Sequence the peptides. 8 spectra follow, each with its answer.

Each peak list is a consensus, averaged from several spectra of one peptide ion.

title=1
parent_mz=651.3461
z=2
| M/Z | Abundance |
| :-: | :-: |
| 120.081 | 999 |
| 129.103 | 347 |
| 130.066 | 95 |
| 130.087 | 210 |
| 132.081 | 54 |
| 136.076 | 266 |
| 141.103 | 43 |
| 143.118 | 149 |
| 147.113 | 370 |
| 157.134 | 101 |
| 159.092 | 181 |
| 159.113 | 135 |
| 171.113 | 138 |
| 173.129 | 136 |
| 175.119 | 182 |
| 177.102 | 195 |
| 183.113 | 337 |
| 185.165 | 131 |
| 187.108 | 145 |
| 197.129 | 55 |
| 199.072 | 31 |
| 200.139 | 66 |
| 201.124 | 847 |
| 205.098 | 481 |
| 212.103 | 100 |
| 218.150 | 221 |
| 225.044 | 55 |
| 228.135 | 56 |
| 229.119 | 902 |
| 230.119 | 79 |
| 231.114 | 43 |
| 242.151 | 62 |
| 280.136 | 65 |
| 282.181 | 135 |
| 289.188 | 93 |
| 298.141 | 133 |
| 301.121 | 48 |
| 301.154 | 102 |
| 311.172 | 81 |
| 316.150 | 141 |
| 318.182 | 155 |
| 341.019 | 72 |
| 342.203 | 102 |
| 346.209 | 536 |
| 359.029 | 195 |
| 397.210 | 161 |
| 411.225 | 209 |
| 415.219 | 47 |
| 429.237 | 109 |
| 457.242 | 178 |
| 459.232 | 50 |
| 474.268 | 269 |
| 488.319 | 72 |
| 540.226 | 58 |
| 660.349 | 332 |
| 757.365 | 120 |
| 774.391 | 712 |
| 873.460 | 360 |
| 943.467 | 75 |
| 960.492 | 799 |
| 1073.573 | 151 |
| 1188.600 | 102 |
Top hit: LDISVNWQGAAK (confidence 99%)
Calculated monoisotopic mass: 1300.6776 Da; Backbone bonds with an ion: 11 of 11; Source protein: Uncharacterized protein YdjY (ydjY, P76220); Protein positions: 128-139
Identified fragments: y1 at 147.113, y2 at 218.150, y3 at 289.188, y4 at 346.209, y5 at 474.268, y6 at 660.349, y7 at 774.391, y8 at 873.460, y9 at 960.492, y10 at 1073.573, y11 at 1188.600, b2 at 229.119, b3 at 342.203, b4 at 429.237, y1-H2O at 129.103, y1-NH3 at 130.087, y2-H2O at 200.139, y5-NH3 at 457.242, y7-NH3 at 757.365, y9-NH3 at 943.467, b4-H2O at 411.225, a2 at 201.124, internal-SV-CO at 159.113, internal-SV at 187.108, internal-DIS-H2O at 298.141, internal-SVN at 301.154, internal-DIS at 316.150, internal-DISV at 415.219, imm. W at 159.092, b2 M+1 at 230.119

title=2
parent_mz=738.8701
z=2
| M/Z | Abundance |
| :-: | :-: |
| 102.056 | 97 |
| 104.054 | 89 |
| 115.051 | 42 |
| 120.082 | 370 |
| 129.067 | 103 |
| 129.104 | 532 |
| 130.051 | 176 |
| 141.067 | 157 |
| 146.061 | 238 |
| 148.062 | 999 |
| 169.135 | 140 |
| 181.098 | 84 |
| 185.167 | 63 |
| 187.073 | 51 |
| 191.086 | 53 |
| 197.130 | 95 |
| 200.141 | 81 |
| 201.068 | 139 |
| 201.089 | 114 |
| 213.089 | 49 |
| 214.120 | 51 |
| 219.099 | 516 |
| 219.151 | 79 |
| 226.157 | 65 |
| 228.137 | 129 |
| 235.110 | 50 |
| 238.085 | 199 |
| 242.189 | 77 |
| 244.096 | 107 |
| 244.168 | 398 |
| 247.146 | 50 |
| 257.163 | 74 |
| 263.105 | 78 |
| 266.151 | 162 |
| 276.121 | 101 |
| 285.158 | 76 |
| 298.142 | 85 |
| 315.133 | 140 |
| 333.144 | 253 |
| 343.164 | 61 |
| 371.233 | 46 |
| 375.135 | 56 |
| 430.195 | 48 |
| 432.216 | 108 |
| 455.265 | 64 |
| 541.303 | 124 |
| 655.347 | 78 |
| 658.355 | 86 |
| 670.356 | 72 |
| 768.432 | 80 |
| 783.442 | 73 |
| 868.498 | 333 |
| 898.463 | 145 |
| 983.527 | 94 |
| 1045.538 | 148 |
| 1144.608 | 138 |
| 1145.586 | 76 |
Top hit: LKEGQNLDFVGGAE (confidence 99%)
Calculated monoisotopic mass: 1475.7256 Da; Backbone bonds with an ion: 10 of 13; Source protein: Large ribosomal subunit protein uL23 (rplW, P0ADZ0); Protein positions: 87-100
Identified fragments: y1 at 148.062, y2 at 219.099, y3 at 276.121, y4 at 333.144, y5 at 432.216, b2 at 242.189, b3 at 371.233, b6 at 670.356, b7 at 783.442, b8 at 898.463, b9 at 1045.538, b10 at 1144.608, y1-H2O at 130.051, y2-H2O at 201.089, y4-H2O at 315.133, internal-GG at 115.051, internal-GA at 129.067, internal-EG at 187.073, internal-NL-CO at 200.141, internal-VGG at 214.120, internal-FV-CO at 219.151, internal-NL at 228.137, internal-DF-CO at 235.110, internal-FV at 247.146, internal-DF at 263.105, internal-VGGA at 285.158, internal-NLD at 343.164, imm. E at 102.056, imm. F at 120.082

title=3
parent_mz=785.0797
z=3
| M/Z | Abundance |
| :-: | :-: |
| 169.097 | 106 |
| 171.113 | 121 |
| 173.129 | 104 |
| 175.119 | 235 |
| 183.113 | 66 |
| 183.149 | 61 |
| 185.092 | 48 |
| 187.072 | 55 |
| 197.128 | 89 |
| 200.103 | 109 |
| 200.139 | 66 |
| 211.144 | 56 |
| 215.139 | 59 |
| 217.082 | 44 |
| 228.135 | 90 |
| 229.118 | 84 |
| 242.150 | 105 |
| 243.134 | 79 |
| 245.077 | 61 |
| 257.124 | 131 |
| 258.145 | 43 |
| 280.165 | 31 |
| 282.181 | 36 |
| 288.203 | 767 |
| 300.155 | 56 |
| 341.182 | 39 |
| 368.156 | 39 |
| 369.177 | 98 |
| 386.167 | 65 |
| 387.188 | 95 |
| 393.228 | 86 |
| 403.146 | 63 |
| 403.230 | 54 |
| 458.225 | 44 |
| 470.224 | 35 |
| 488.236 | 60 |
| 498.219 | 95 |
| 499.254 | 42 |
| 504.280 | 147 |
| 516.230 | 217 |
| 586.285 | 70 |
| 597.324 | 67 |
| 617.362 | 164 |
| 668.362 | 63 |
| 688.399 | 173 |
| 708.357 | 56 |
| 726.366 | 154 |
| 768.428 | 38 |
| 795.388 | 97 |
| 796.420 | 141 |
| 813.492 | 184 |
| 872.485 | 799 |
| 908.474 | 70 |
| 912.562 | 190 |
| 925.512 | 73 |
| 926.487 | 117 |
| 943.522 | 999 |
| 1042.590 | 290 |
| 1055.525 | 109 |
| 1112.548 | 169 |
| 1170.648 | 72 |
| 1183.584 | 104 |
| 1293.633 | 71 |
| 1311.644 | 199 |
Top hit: LGTDEPLSLEGAQVASPALTDLR (confidence 99%)
Calculated monoisotopic mass: 2352.2173 Da; Backbone bonds with an ion: 18 of 22; Source protein: DNA polymerase III subunit psi (holD, P28632); Protein positions: 90-112
Identified fragments: y1 at 175.119, y2 at 288.203, y3 at 403.230, y4 at 504.280, y5 at 617.362, y6 at 688.399, y7++ at 393.228, y8 at 872.485, y9 at 943.522, y10 at 1042.590, y11 at 1170.648, b2 at 171.113, b4 at 387.188, b5 at 516.230, b7 at 726.366, b9 at 926.487, b10 at 1055.525, b11 at 1112.548, b12 at 1183.584, b13 at 1311.644, y7-NH3 at 768.428, y9-H2O at 925.512, b4-H2O at 369.177, b5-H2O at 498.219, b7-H2O at 708.357, b8-H2O at 795.388, b9-H2O at 908.474, b13-H2O at 1293.633, a5 at 488.236, internal-PA at 169.097, internal-PL-CO at 183.149, internal-SP at 185.092, internal-EG at 187.072, internal-LT-H2O at 197.128, internal-AQ at 200.103, internal-QV-CO at 200.139, internal-PL at 211.144, internal-LT at 215.139, internal-TD at 217.082, internal-QV at 228.135, internal-DL at 229.118, internal-LE at 243.134, internal-DE at 245.077, internal-GAQ at 257.124, internal-VAS at 258.145, internal-PAL at 282.181, internal-LEG at 300.155, internal-EGAQ at 386.167, internal-GTDE at 403.146, internal-PLSLEG at 597.324

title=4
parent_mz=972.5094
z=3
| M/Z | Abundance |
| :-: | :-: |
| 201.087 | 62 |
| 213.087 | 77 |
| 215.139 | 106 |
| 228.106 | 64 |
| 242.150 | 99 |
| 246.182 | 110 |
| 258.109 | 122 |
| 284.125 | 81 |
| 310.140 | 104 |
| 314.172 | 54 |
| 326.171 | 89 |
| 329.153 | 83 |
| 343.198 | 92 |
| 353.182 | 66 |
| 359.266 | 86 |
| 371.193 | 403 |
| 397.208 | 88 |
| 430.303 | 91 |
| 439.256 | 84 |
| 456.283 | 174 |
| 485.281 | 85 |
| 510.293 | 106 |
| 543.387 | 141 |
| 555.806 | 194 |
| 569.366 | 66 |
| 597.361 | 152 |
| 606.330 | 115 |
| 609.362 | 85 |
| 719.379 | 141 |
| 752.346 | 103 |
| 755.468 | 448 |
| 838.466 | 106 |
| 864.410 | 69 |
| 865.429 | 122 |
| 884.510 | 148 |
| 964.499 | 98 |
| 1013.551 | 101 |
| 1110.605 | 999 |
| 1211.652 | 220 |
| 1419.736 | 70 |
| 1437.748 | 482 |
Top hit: LGAEIIGTTLSGYTTPETPEEPDLALVK (confidence 90%)
Calculated monoisotopic mass: 2914.5063 Da; Backbone bonds with an ion: 13 of 27; Source protein: Putative N-acetylmannosamine-6-phosphate 2-epimerase (nanE, P0A761); Protein positions: 145-172
Identified fragments: y2 at 246.182, y3 at 359.266, y4 at 430.303, y5 at 543.387, y7 at 755.468, y8 at 884.510, y9 at 1013.551, y10 at 1110.605, y10++ at 555.806, y11 at 1211.652, y11++ at 606.330, y13 at 1437.748, y13++ at 719.379, b3 at 242.150, b4 at 371.193, b6 at 597.361, y13-H2O at 1419.736, b4-H2O at 353.182, b9-H2O at 838.466, a4 at 343.198, a6 at 569.366, internal-AE at 201.087, internal-PD at 213.087, internal-TL at 215.139, internal-GAE at 258.109, internal-AEI at 314.172, internal-PDL at 326.171, internal-PDLA at 397.208, internal-PDLAL at 510.293, internal-PDLALV at 609.362

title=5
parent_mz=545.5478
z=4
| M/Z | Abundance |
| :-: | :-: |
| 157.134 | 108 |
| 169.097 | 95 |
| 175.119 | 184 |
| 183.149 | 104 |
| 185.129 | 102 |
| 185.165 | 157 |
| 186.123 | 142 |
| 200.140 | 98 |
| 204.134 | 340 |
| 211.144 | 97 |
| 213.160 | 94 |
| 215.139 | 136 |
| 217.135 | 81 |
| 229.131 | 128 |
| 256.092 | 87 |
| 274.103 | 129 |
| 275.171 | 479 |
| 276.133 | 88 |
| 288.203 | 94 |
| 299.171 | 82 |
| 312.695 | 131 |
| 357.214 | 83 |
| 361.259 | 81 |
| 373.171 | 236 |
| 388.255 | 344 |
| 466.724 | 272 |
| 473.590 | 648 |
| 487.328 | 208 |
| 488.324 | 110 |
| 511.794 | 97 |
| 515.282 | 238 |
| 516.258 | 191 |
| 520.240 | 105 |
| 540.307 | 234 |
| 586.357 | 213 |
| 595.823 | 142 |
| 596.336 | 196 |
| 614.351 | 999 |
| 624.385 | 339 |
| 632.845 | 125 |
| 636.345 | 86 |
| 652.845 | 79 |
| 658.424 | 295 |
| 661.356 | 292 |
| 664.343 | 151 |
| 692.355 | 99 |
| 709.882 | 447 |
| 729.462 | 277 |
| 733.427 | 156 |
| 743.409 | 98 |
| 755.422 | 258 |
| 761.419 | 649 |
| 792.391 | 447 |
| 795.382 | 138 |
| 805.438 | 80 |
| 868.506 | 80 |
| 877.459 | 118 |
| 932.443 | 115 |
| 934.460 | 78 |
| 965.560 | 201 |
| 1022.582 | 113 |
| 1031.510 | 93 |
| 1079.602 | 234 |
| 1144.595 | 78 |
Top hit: KLN[Deamidated]SAVFPGGQGGPLMHVIAGK (confidence 99%)
Calculated monoisotopic mass: 2178.1619 Da; Backbone bonds with an ion: 16 of 21; Source protein: Serine hydroxymethyltransferase (glyA, P0A825); Protein positions: 251-272
Identified fragments: y2 at 204.134, y3 at 275.171, y4 at 388.255, y5 at 487.328, y6 at 624.385, y6++ at 312.695, y7 at 755.422, y8 at 868.506, y9 at 965.560, y10 at 1022.582, y10++ at 511.794, y11 at 1079.602, y11++ at 540.307, y13++ at 632.845, y14++ at 661.356, y15++ at 709.882, y15+++ at 473.590, b3 at 357.214, b5 at 515.282, b6 at 614.351, b7 at 761.419, y2-H2O at 186.123, y12-NH3++ at 595.823, y14-NH3++ at 652.845, b6-H2O at 596.336, b7-H2O at 743.409, a6 at 586.357, a7 at 733.427, internal-IA-CO at 157.134, internal-PL-CO at 183.149, internal-IA at 185.129, internal-VI-CO at 185.165, internal-PL at 211.144, internal-VI at 213.160, internal-N[Deamidated]SA-H2O at 256.092, internal-N[Deamidated]SA at 274.103, internal-N[Deamidated]SAV at 373.171, y5 M+1 at 488.324

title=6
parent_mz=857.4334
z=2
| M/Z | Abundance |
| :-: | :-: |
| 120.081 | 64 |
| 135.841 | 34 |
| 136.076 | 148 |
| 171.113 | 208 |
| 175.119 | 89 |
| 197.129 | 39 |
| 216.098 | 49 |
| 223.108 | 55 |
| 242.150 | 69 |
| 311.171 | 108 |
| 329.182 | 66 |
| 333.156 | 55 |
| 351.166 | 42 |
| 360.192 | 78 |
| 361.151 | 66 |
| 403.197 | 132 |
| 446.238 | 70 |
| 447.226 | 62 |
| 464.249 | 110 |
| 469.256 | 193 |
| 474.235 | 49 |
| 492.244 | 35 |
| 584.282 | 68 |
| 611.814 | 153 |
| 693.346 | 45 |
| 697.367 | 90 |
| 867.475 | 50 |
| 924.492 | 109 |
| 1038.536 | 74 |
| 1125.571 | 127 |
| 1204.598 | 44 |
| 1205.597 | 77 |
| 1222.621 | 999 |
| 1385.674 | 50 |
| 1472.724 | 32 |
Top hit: LGASYPSNGGIIDFFR (confidence 99%)
Calculated monoisotopic mass: 1712.8522 Da; Backbone bonds with an ion: 12 of 15; Source protein: Inner membrane transport protein YbaT (ybaT, P77400); Protein positions: 67-82
Identified fragments: y1 at 175.119, y3 at 469.256, y4 at 584.282, y5 at 697.367, y7 at 867.475, y8 at 924.492, y9 at 1038.536, y10 at 1125.571, y11 at 1222.621, y11++ at 611.814, y12 at 1385.674, y12++ at 693.346, y13 at 1472.724, b2 at 171.113, b3 at 242.150, b4 at 329.182, b5 at 492.244, y11-NH3 at 1205.597, b4-H2O at 311.171, b5-H2O at 474.235, a5 at 464.249, internal-GAS at 216.098, imm. F at 120.081, imm. Y at 136.076

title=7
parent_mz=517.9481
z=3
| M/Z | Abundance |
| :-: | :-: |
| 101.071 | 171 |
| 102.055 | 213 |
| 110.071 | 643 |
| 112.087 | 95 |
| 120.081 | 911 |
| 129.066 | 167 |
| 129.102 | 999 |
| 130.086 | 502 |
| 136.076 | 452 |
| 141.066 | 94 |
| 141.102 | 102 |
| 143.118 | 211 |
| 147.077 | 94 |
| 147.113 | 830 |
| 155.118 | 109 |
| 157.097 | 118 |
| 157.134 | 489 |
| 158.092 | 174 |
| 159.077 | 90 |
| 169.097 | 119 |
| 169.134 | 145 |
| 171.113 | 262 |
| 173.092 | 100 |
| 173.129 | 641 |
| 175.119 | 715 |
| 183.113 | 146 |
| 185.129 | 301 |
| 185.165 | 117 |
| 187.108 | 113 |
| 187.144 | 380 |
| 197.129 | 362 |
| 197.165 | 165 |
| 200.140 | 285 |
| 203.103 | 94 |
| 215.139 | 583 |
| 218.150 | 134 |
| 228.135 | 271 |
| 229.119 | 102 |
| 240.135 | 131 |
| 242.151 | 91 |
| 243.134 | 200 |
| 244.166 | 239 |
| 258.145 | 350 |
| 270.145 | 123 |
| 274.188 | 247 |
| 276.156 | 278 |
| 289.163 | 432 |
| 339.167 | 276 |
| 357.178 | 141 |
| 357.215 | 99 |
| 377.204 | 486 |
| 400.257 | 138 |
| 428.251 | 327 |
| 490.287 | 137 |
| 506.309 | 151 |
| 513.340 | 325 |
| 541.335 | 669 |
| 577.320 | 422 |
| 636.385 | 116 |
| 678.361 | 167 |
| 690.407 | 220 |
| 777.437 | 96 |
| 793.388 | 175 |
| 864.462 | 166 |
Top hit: KIDAIM[Oxidation]SSLSITEK (confidence 99%)
Calculated monoisotopic mass: 1550.8226 Da; Backbone bonds with an ion: 11 of 13; Source protein: Histidine-binding periplasmic protein (hisJ, P0AEU0); Protein positions: 85-98
Identified fragments: y1 at 147.113, y2 at 276.156, y3 at 377.204, y4 at 490.287, y5 at 577.320, y5++ at 289.163, y6 at 690.407, y7 at 777.437, y8 at 864.462, b3 at 357.215, b4 at 428.251, b5 at 541.335, y1-H2O at 129.102, y1-NH3 at 130.086, y2-H2O at 258.145, a4 at 400.257, a5 at 513.340, imm. E at 102.055

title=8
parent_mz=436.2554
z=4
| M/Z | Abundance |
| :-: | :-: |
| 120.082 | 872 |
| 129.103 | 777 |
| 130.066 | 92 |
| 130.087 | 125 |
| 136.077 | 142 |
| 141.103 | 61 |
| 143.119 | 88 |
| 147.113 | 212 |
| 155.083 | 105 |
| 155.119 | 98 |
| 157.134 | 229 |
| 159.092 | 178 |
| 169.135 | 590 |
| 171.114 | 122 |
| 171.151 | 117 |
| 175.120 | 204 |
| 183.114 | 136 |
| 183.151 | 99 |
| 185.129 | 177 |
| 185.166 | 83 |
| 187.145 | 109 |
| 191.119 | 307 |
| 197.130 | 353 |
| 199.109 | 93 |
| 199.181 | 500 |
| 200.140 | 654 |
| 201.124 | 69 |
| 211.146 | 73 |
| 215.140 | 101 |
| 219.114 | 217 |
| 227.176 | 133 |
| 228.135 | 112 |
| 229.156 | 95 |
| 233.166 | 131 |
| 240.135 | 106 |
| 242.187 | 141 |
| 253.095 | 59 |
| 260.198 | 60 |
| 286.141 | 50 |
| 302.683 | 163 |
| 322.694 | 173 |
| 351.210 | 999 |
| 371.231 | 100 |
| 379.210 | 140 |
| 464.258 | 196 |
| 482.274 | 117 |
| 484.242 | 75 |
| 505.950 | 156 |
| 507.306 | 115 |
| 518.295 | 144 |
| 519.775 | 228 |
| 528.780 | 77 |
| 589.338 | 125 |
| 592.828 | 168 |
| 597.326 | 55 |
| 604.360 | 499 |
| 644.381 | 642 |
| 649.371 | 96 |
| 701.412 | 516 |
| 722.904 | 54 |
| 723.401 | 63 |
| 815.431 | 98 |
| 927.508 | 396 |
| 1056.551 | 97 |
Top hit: LLAFLKEPEPPKGFR (confidence 99%)
Calculated monoisotopic mass: 1740.9927 Da; Backbone bonds with an ion: 11 of 14; Source protein: 3-octaprenyl-4-hydroxybenzoate carboxy-lyase (ubiD, P0AAB4); Protein positions: 91-105
Identified fragments: y1 at 175.120, y3 at 379.210, y4 at 507.306, y5 at 604.360, y5++ at 302.683, y6 at 701.412, y6++ at 351.210, y8 at 927.508, y8++ at 464.258, y9 at 1056.551, y9++ at 528.780, y10++ at 592.828, y11++ at 649.371, y12++ at 722.904, y12+++ at 482.274, y13+++ at 505.950, b2 at 227.176, y9-H2O++ at 519.775, a2 at 199.181, internal-LA-CO at 157.134, internal-LA at 185.129, internal-AF-CO at 191.119, internal-AF at 219.114, internal-LK at 242.187, internal-LKE at 371.231, internal-KEPE at 484.242, internal-FLKE at 518.295, imm. F at 120.082, y12++ M+1 at 723.401

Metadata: The specimen is from Escherichia coli. Fragmentation: HCD.